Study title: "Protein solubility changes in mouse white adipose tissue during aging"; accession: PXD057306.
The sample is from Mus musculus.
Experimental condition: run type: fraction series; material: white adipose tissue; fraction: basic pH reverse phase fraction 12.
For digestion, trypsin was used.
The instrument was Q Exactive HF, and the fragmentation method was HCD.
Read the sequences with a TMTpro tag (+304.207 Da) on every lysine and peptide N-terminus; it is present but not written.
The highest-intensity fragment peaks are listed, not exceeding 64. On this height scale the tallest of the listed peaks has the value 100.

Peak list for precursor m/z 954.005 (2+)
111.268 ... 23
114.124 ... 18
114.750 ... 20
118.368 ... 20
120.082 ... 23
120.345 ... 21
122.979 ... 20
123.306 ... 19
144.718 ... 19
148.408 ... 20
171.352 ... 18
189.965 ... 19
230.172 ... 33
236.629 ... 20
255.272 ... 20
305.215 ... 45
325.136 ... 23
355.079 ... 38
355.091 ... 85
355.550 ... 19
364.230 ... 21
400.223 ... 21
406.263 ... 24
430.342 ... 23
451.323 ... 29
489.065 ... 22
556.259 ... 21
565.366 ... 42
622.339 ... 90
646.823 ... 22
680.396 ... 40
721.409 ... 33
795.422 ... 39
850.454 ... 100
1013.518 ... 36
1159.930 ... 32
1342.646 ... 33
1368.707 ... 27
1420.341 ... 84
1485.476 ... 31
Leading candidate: TESVEYVDDNK (near certain, 99%)
Calculated mass: 1905.9817 Da
Backbone bonds with an ion: 9 of 10
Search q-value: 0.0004
Source protein: Phosphatidylcholine-sterol acyltransferase (Lcat, P16301)
Neutral mass: 1905.995 Da
Peak assignments: 850.454 = b5, 622.339 = b3, 305.215 = tag ion, 565.366 = y2, 680.396 = y3, 795.422 = y4, 1013.518 = b6, 1342.646 = b9, 721.409 = b4, 451.323 = y1, 406.263 = b1